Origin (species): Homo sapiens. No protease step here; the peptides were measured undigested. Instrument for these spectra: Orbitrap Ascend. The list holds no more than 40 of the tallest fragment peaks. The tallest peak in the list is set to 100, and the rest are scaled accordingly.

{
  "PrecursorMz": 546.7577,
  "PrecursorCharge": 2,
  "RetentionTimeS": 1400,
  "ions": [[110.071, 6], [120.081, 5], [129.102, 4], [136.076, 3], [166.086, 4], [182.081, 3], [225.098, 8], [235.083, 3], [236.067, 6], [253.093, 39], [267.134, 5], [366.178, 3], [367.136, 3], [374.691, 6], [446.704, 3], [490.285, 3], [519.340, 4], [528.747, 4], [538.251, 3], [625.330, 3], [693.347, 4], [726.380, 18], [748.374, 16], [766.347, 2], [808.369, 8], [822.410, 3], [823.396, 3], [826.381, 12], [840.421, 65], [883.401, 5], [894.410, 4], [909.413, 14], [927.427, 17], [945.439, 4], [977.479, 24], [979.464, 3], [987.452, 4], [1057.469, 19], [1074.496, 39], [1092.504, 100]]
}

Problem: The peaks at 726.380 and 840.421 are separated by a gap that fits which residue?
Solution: The spacing of 114.041 matches asparagine (N), whose residue mass is 114.043.

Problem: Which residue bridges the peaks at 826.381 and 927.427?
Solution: Peak-to-peak difference 101.046; matches threonine (T), residue mass 101.048.

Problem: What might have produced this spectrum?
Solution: DHNTRTTTF, probability 99%

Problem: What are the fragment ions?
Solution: y1 (166.086) | y2 (267.134) | y5 (625.330) | y6 (726.380) | y7 (840.421) | y8 (977.479) | b2 (253.093) | b3 (367.136) | b7 (826.381) | b8 (927.427) | y7-H2O (822.410) | y7-NH3 (823.396) | b2-H2O (235.083) | b7-H2O (808.369) | b8-H2O (909.413) | a2 (225.098) | p (1092.504) | imm H (110.071) | imm F (120.081)

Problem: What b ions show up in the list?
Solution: b2, b3, b7 and b8.

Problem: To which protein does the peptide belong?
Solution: NEDD4-like E3 ubiquitin-protein ligase WWP1 (WWP1, Q9H0M0), residues 516 to 524 (not unique: other genes encoding it, 1).